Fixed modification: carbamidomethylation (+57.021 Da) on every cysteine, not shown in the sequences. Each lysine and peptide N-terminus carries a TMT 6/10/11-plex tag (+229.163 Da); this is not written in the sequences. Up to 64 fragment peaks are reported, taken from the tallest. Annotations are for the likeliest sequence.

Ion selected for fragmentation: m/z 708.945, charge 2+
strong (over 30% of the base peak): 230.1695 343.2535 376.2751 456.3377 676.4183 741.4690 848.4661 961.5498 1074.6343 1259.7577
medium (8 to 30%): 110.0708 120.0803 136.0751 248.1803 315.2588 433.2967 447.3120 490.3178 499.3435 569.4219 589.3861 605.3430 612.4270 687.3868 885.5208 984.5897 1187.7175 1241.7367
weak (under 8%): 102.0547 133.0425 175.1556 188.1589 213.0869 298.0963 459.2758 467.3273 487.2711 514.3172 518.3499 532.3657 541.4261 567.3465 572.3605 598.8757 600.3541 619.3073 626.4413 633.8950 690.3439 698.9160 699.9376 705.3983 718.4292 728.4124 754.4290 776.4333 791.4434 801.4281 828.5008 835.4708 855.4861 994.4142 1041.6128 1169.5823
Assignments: 376.2751: y1 +K, 433.2967: y2 +G, 532.3657: y3 +V, 589.3861: y4 +G, 676.4183: y5 +S, 791.4434: y6 +D, 848.4661: y7 +G, 961.5498: y8 +I, 1074.6343: y9 +L, 343.2535: b1 +L, 456.3377: b2 +L, 569.4219: b3 +I, 626.4413: b4 +G, 741.4690: b5 +D, 828.5008: b6 +S, 885.5208: b7 +G, 984.5897: b8 +V, 1041.6128: b9 +G, 572.3605: y4-NH3, 315.2588: a1, 541.4261: a3, 699.9376: precursor-H2O++, 230.1695: tag ion
Peptide: LLIGDSGVGK, probability 65%; IILGDSGVGK, probability 30%
The I/L forms fit the peaks equally well.
Precursor neutral mass: 1415.875 Da

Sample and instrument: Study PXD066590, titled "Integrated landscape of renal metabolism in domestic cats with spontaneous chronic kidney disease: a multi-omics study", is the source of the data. Species: Felis catus. Recorded for this sample: material: kidney cortex. The digestion used trypsin. The mass spectrometer used for acquisition was Orbitrap Fusion Lumos.